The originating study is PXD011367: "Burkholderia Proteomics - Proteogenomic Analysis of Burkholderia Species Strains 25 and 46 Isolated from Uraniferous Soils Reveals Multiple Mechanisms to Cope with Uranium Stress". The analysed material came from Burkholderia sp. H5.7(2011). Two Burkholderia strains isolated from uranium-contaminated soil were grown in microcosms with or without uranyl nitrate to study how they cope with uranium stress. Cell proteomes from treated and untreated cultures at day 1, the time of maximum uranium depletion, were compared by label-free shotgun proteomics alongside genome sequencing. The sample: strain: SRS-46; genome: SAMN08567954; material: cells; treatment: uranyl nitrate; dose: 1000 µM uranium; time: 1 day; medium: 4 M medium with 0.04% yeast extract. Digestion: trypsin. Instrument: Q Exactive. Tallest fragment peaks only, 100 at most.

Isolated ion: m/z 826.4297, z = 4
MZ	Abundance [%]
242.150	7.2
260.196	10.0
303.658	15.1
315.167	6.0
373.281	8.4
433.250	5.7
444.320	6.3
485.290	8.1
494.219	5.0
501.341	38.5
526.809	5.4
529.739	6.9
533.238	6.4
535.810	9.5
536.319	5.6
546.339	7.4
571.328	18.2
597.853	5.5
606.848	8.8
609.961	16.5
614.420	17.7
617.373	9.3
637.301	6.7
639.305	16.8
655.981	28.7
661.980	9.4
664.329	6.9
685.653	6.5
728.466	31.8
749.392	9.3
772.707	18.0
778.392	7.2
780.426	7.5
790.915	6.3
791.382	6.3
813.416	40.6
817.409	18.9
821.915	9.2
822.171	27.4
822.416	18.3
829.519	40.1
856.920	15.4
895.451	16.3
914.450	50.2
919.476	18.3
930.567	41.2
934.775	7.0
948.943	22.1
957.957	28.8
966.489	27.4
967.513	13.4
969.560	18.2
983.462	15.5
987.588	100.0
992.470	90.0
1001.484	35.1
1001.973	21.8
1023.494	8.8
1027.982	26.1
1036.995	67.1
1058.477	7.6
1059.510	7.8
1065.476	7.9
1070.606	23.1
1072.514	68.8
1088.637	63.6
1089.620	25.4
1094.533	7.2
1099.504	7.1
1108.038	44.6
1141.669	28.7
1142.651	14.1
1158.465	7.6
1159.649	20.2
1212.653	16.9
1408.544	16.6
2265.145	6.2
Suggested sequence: AKDSAEQQEAIRGLQSDSSAAATGTTNLGALLK
Probability: 99%
Mods: none; Elemental formula: C136H232N42O53; Cleavages seen: 22 of 32; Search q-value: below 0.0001; Protein match: 30S ribosomal protein S1 (C5615_20705, A0A2S8IN63); Order not fixed by the main ion series: A1-D3, S4-E9, I11-R12, G13-L14, L32-K33
Fragment assignments:
  260.20 y2+ +LK
  373.28 y3+ +L
  444.32 y4+ +A
  501.34 y5+ +G
  614.42 y6+ +L
  728.47 y7+ +N
  829.52 y8+ +T
  930.57 y9+ +T
  987.59 y10+ +G
  1088.64 y11+ +T
  1159.65 y12+ +A
  315.17 b3+ +AKD
  494.22 b9++
  1058.48 b10+ +A
  529.74 b10++
  664.33 b12++ +IR
  749.39 b14++ +GL
  813.42 b15++ +Q
  856.92 b16++ +S
  914.45 b17++ +D
  609.96 b17+++
  957.96 b18++ +S
  1001.48 b19++ +S
  1037.00 b20++ +A
  1072.51 b21++ +A
  1108.04 b22++ +A
  772.71 b23+++ +T
  934.78 b28+++
  969.56 y10-H2O+
  485.29 y10-H2O++
  1070.61 y11-H2O+
  535.81 y11-H2O++
  1141.67 y12-H2O+
  1142.65 y12-NH3+
  571.33 y12-H2O++
  606.85 y13-H2O++
  948.94 b18-H2O++
  992.47 b19-H2O++
  1027.98 b20-H2O++
  1099.50 b22-NH3++
  821.92 precursor-H2O++++
  822.17 precursor-NH3++++
  242.15 internal LQ
  822.42 precursor-NH3++++ isotope